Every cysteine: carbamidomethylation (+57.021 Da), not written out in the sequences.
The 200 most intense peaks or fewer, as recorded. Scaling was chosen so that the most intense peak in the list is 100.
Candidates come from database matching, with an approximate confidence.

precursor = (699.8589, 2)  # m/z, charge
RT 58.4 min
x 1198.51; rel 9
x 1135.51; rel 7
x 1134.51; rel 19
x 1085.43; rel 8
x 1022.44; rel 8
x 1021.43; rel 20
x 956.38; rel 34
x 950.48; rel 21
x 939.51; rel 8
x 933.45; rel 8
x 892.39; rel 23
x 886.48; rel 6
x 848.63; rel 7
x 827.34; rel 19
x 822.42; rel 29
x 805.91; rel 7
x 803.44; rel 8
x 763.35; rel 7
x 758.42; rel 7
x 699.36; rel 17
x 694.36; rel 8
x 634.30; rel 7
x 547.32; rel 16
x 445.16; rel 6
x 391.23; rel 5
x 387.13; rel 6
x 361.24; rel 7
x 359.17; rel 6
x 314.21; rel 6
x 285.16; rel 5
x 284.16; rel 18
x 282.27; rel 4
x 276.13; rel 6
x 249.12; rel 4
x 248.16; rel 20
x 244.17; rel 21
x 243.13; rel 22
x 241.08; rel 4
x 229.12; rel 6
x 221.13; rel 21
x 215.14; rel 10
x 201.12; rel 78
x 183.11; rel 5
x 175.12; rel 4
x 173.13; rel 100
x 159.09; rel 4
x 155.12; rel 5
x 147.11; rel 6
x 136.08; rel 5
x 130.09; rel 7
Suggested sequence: LSTFQQM(ox)WITK (confident, 98%)
Modifications: oxidation on M7
Theoretical neutral mass: 1397.7013 Da
Error: +1.4 ppm
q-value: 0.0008
Protein match: Actin, alpha skeletal muscle (Acta1, P68134)
Protein positions: 351-361
Taxon: Mus musculus
Precursor neutral mass: 1397.703 Da
Fragment annotation:
y1 +K	147.11
y2 +T	248.16
y3 +I	361.24
y4 +W	547.32
y5 +M(ox)	694.36
y6 +Q	822.42
y7 +Q	950.48
b2 +LS	201.12
y1-NH3	130.09
y6-CH4SO	758.42
y7-CH4SO	886.48
y7-NH3	933.45
b2-H2O	183.11
b3-H2O	284.16
a2	173.13
internal-IT	215.14
internal-TF-CO	221.13
internal-TF	249.12
internal-FQ	276.13
W immonium	159.09
b3-H2O isotope	285.16

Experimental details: Species: Mus musculus. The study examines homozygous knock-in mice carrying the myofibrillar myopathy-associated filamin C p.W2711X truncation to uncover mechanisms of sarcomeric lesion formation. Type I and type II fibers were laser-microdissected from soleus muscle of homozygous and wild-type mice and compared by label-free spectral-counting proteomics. Recorded for this sample: material: soleus muscle fiber sarcoplasm, laser-microdissected; extract: tryptic digest. Proteolysis: trypsin. These spectra were measured on Q Exactive.